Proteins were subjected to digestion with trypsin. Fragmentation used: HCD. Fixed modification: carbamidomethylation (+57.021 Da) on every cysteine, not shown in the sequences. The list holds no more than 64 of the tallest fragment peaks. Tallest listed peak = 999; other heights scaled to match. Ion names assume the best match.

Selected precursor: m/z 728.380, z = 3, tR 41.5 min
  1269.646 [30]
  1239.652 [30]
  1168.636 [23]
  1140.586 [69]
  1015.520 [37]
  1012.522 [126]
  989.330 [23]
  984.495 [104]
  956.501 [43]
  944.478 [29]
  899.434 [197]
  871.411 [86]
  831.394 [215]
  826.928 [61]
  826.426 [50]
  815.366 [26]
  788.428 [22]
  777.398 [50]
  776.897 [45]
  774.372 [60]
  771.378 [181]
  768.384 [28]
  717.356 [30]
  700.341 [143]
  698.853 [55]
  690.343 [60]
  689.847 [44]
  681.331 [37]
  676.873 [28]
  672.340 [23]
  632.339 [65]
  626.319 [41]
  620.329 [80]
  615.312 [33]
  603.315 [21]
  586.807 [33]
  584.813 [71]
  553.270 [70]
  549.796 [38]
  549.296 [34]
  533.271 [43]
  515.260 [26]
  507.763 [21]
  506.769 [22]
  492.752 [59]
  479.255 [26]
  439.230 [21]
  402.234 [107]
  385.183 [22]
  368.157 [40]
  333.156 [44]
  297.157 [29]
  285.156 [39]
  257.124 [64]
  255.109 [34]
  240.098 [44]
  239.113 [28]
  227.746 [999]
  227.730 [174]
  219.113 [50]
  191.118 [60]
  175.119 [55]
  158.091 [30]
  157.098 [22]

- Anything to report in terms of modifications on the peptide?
  No reportable modification.

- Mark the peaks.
  y9 (831.394), y4 (402.234), b8 (984.495), b7 (871.411), b11++ (620.329), b10++ (584.813), b6-H2O (690.343), y8 (774.372), b8++ (492.752), a8 (956.501), b9++ iso1 (549.796), y11 (1015.520), b9++ (549.296), y7 (717.356), b11 (1239.652), y10 (944.478), b12++ (676.873), y6 (603.315)

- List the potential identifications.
  1) MRYVASYLLAALGGNSNPSAK: very high, 99%

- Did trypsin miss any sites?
  n = 1; after R2.

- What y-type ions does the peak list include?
  y4, y6, y7, y8, y9, y10 and y11.

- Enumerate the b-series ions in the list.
  b7, b8, b9, b10, b11 and b12.